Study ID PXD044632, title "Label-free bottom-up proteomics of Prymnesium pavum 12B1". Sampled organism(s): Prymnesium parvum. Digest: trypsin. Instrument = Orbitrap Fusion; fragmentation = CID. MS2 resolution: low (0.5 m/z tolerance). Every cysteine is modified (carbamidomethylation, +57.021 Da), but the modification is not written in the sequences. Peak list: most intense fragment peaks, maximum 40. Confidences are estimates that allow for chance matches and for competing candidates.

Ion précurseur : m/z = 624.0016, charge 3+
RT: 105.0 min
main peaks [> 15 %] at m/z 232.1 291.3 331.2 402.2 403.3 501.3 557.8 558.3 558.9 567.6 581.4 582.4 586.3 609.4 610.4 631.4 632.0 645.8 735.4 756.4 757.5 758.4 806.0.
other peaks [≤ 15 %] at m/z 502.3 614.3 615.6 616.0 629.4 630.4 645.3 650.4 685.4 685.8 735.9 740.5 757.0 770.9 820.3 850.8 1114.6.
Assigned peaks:
* 232.1 = y2
* 331.2 = y3
* 402.2 = y4
* 403.3 = y4 isotope
* 501.3 = y5
* 558.3 = y10(2+)
* 581.4 = a6
* 609.4 = b6
* 629.4 = y6
* 631.4 = y11(2+)
* 685.8 = b12(2+)
* 735.4 = b13(2+)
* 740.5 = y7-NH3
* 756.4 = b7
* 757.5 = y7
* 758.4 = y7 isotope
* 770.9 = b14(2+)
* 820.3 = b15(2+)
* 850.8 = y15(2+)
* 1114.6 = y10
Best candidate: GIPNNLM[Oxidation]PFIQQVAVGR, 0.99
Modified residues: oxidation on M7 | Molecular formula: C83H136N24O23S | Calculated mass: 1868.9931 Da | Intensity explained: 63% | Bonds covered: 9 of 16 | Source protein: UDP-glucose 4-epimerase (AB1Y20_008199, A0AB34IWI2) | Position in protein: 198-214 | Observed mass: 1868.983 Da | Order taken from the database: G1-I2, P3-L6, P8-I10, G16-R17